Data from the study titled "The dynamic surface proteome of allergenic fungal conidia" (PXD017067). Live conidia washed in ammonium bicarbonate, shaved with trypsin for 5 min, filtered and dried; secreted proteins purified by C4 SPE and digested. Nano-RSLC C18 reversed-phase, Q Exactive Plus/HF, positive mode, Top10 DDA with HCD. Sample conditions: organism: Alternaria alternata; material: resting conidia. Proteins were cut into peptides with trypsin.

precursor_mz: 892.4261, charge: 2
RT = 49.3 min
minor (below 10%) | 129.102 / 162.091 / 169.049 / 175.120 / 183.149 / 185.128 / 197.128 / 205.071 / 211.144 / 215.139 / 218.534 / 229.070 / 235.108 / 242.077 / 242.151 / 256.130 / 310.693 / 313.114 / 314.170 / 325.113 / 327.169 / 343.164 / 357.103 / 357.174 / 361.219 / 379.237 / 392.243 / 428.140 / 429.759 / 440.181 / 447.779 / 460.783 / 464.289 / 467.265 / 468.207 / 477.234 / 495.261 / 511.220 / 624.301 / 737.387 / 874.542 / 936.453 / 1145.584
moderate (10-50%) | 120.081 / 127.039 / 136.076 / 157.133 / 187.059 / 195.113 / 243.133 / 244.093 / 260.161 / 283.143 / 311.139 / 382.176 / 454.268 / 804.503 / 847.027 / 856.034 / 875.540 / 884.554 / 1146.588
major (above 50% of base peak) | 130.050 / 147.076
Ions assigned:
120.081,imm(F)
130.050,y1-NH3+
136.076,imm(Y)
147.076,y1+
157.133,int AI-CO
185.128,int AI
235.108,int YA
242.151,y2-H2O+
243.133,y2-NH3+
244.093,int DQ
260.161,y2+
283.143,a2+
311.139,b2+
314.170,y3-NH3+
343.164,int DQV
357.174,int LDQ
382.176,b3+
467.265,a4+
477.234,int YAIE
495.261,b4+
624.301,b5+
737.387,b6+
Proposed peptides:
- FYAIELDQVDDGSAIQ: good, 85%
- another sequence or form: speculative, 15%
PTMs: none; Elemental formula: C79H118N18O29; Matched intensity: 56%; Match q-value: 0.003; Neutral mass: 1782.838 Da; Termini: one end was not made by the enzyme; Order not fixed by the main ion series: F1-Y2, D7-A14